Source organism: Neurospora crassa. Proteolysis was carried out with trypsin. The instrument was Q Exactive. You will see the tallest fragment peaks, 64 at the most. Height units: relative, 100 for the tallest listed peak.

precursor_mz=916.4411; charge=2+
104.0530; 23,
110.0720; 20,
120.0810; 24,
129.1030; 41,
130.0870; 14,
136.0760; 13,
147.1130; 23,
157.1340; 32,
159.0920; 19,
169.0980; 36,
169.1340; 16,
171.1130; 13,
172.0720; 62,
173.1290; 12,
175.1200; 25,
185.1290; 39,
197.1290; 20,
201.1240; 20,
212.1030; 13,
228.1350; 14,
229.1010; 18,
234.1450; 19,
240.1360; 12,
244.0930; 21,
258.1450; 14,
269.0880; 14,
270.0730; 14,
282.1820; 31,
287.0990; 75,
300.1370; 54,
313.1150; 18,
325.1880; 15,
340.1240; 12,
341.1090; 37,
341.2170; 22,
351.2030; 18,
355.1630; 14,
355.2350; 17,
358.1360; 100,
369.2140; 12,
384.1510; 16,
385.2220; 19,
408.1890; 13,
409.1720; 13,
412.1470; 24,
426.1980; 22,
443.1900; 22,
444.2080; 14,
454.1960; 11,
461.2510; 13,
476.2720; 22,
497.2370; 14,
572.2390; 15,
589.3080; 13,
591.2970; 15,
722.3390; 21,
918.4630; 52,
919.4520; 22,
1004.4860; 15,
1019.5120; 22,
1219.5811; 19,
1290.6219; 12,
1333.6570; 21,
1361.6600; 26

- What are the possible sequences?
    NGDAIAAAETPVMDELSK: 99%

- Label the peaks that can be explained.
  y1 +K = 147.11, y2 +S = 234.15, y4 +EL = 476.27, y5 +D = 591.30, y6 +M = 722.34, y8 +PV = 918.46, y9 +T = 1019.51, y11 +AE = 1219.58, y12 +A = 1290.62, y13 +A = 1361.66, b2 +NG = 172.07, b3 +D = 287.10, b4 +A = 358.14, y1-H2O = 129.10, y1-NH3 = 130.09, b3-H2O = 269.09, b3-NH3 = 270.07, b4-H2O = 340.12, b4-NH3 = 341.11, b5-NH3 = 454.20, AI-CO internal = 157.13, PV-CO internal = 169.13, LS-CO internal = 173.13, AI internal = 185.13, PV internal = 197.13, LS internal = 201.12, GDA internal = 244.09, PVMDE internal = 572.24, M immonium = 104.05

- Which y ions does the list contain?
  y1, y2, y4, y5, y6, y8, y9, y11, y12 and y13.

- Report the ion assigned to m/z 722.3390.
  m/z 722.3390, ion y6, the last 6 residues (MDELSK), charge 1+.

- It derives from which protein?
  2,3-bisphosphoglycerate-independent phosphoglycerate mutase (emp-6, Q7S5B2), residues 25 to 42.

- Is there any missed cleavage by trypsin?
  No.